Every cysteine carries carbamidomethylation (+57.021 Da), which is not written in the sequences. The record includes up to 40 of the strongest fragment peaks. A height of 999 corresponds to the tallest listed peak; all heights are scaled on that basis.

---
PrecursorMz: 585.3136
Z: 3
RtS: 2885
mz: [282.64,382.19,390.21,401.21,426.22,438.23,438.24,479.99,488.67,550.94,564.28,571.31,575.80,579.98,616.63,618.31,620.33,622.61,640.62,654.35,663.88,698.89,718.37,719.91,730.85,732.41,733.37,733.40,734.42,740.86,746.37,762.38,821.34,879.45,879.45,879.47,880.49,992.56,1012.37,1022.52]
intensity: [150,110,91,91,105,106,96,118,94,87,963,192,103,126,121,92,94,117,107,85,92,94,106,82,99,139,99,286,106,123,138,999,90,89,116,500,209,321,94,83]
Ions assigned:
- 282.64: y4(2+)
- 438.23: y7(2+)
- 564.28: y4
- 732.41: b6
- 762.38: y6
- 879.47: b7
- 992.56: b8
- 1022.52: y8
Ranked matches:
1. YLRGELFIPTPEYR: very likely
Chemical formula: C83H124N20O22
Precursor mass error: -0.5 ppm
Matched intensity: 47%
Backbone bonds with an ion: 4 of 13
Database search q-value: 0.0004
Taxon: Candidatus Lokiarchaeum
Residues the ladder does not order: Y1-L6, P9-T10, P11-R14

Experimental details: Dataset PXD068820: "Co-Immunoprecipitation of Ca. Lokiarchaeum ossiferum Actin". This sample is of Candidatus Lokiarchaeum ossiferum origin. Sample details: material: formaldehyde-crosslinked cell lysate; treatment: anti-Lokiactin antibody pull-down; extract: immunoprecipitation, on-bead digest. Digestion was done with trypsin. Analysis was carried out on timsTOF HT.